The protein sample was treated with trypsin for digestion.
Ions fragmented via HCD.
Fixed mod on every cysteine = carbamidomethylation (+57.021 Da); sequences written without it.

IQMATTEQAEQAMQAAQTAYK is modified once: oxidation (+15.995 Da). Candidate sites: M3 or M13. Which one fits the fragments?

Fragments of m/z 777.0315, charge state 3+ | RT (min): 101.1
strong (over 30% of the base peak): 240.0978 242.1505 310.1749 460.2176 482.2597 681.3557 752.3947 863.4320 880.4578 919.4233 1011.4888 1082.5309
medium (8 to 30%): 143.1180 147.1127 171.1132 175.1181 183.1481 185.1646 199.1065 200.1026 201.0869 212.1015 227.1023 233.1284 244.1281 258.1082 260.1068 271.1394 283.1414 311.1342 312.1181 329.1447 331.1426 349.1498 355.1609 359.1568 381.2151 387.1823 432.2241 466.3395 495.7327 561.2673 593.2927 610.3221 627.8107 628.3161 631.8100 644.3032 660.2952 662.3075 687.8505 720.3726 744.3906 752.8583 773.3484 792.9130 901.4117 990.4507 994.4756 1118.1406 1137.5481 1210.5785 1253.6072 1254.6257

M3 bears the modification, and the peptide is IQM[Oxidation]ATTEQAEQAMQAAQTAYK. Ion evidence (b_4 at 460.2176, y_9 at 1011.4888 and y_10 at 1082.5309) fits M3, not M13.

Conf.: very high, 99%
Peaks accounted for: 752.3947 -> y_7, 1011.4888 -> y_9, 681.3557 -> y_6, 880.4578 -> y_8, 310.1749 -> y_2, 1082.5309 -> y_10, 863.4320 -> y_8-NH3, 482.2597 -> y_4, 240.0978 -> internal EQ-H2O, 460.2176 -> b_4, 919.4233 -> b_8, 242.1505 -> b_2, 561.2673 -> b_5, 258.1082 -> internal EQ, 773.3484 -> b_7-H2O, 381.2151 -> y_3, 201.0869 -> internal AE, 329.1447 -> internal EQA, 610.3221 -> y_5, 990.4507 -> b_9, 147.1127 -> y_1, 901.4117 -> b_8-H2O, 644.3032 -> b_6-H2O, 593.2927 -> y_5-NH3, 1210.5785 -> y_11, 311.1342 -> internal EQA-H2O, 271.1394 -> internal QAA, 994.4756 -> y_9-NH3, 359.1568 -> internal TEQ, 331.1426 -> internal QAM, 200.1026 -> internal QA, 662.3075 -> b_6, 432.2241 -> y_8-NH3²⁺, 260.1068 -> internal MQ